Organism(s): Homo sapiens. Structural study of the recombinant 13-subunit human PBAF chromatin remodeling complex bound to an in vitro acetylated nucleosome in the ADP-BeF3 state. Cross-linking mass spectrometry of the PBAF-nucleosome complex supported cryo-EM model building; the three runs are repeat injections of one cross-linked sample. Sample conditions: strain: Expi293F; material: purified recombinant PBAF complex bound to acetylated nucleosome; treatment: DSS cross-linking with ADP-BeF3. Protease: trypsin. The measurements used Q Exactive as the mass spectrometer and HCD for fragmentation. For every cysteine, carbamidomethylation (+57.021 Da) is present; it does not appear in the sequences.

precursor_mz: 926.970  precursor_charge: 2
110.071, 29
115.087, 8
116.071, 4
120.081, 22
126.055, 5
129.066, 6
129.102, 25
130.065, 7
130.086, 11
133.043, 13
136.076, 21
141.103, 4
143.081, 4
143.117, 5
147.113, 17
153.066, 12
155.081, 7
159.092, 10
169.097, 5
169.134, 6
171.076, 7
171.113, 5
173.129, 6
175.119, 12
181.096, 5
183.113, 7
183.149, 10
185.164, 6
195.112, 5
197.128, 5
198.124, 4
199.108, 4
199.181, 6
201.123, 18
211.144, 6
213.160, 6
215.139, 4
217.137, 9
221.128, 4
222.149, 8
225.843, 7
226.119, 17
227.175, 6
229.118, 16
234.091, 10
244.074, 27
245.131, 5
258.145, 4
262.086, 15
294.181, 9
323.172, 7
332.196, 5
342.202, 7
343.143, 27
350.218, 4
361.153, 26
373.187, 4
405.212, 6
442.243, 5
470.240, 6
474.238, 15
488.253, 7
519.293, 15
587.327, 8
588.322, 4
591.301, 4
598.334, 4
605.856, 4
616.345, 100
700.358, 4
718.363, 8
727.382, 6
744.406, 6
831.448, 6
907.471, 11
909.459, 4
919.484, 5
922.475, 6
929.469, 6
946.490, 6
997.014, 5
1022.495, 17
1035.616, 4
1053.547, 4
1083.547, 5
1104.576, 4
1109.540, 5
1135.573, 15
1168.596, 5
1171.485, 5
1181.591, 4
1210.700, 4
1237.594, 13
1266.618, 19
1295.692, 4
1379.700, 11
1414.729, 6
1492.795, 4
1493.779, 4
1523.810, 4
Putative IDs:
1. CTVLLMLDYQPPQFK	very strong
Calculated monoisotopic mass: 1851.9263 Da
Share of listed intensity explained: 66%
Bonds covered: 12 of 14
Source protein: SWI/SNF-related matrix-associated actin-dependent regulator of chromatin subfamily D member 1 (SMARCD1, Q96GM5)
Organism: Homo sapiens
Measured neutral mass: 1851.925 Da
Order taken from the database: C1-T2, P12-Q13
Fragment matches:
- 616.35: y5
- 343.14: b3-H2O
- 244.07: b2-H2O
- 361.15: b3
- 129.10: y1-H2O
- 120.08: F immonium
- 136.08: Y immonium
- 1266.62: y10
- 201.12: internal TV
- 1022.50: y8
- 147.11: y1
- 226.12: internal QP
- 229.12: internal LD
- 1135.57: y9
- 262.09: b2
- 519.29: y4
- 474.24: b4
- 1237.59: b10
- 133.04: a1
- 1379.70: y11
- 130.09: y1-NH3
- 907.47: y7
- 234.09: a2
- 294.18: y2
- 217.14: internal LM-CO
- 718.36: b6
- 587.33: b5
- 323.17: internal QPP
- 183.11: internal TV-H2O
- 831.45: b7
- 744.41: y6
- 213.16: internal VL
- 405.21: y3-NH3
- 199.18: internal LL-CO
- 227.18: internal LL
- 185.16: internal VL-CO
- 173.13: internal TV-CO
- 727.38: y6-NH3
- 470.24: internal PPQF
- 1109.54: b9
- 245.13: internal LM
- 195.11: internal PP
- 1492.80: y12
- 198.12: internal QP-CO
- 373.19: internal PQF
- 700.36: b6-H2O